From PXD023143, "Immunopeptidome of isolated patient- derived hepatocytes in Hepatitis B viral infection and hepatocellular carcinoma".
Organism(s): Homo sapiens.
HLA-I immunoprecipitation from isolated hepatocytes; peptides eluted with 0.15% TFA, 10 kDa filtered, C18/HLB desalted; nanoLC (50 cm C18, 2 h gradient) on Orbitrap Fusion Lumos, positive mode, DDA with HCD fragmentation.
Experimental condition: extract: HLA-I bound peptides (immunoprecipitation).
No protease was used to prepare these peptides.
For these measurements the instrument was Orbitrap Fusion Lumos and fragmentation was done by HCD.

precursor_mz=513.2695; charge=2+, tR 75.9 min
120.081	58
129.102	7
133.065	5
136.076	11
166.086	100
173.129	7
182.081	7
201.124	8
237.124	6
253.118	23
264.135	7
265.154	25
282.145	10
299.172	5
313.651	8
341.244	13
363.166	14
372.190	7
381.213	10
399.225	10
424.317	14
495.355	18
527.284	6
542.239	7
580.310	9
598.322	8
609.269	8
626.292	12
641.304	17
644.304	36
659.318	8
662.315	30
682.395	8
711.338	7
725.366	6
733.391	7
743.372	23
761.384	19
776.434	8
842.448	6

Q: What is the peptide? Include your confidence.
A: QAYPTTVVF (prob. 0.99)

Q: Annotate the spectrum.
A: {"Imm-F": 120.081, "Imm-Y": 136.076, "y1": 166.086, "int TV-CO": 173.129, "int TV": 201.124, "y2": 265.154, "b3": 363.166, "int PTTV": 399.225, "b6-H2O": 644.304, "b6": 662.315, "a7": 733.391, "b7-H2O": 743.372, "b7": 761.384, "b8-H2O": 842.448}

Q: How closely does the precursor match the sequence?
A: Error in ppm: +1.5 (calculated m/z 513.2687).

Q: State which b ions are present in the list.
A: b3, b6 and b7.